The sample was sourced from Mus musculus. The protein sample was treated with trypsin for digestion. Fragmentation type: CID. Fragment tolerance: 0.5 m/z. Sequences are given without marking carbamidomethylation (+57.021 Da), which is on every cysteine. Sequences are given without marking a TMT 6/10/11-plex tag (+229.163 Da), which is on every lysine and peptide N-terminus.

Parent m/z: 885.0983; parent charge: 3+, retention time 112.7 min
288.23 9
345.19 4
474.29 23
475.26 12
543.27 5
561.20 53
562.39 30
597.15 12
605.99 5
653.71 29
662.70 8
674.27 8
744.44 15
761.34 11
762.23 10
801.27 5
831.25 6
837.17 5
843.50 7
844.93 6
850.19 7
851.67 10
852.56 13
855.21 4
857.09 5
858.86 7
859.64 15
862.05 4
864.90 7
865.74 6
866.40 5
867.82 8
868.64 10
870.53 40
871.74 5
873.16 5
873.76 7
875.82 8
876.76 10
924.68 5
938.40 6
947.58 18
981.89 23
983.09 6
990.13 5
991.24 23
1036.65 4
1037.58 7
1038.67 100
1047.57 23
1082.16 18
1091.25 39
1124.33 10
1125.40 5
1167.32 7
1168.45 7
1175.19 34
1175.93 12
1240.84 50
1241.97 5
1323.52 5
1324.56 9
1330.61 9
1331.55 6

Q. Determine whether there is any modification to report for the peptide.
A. Modifications to report: none.

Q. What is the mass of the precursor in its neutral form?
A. Neutral mass = 3 × (m/z − 1.00728) = 2652.273 Da.

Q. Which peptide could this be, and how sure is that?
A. ELACQYESLYDYQSLSWIR
Confidence in the match: near certain, 99%
Could also be: none in contention

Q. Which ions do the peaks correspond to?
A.
288.23  y2
474.29  y3
561.20  y4
662.70  b9++
674.27  y5
761.34  y6
801.27  b11++
831.25  b5
1091.25  y17++
1167.32  y9
1323.52  b9
1330.61  y10
1331.55  y10 M+1

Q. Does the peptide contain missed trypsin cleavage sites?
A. Missed cleavages: none.

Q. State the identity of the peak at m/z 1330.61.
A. The peak at m/z 1330.61 comes from y10, that is, the last 10 residues (YDYQSLSWIR), charge 1+.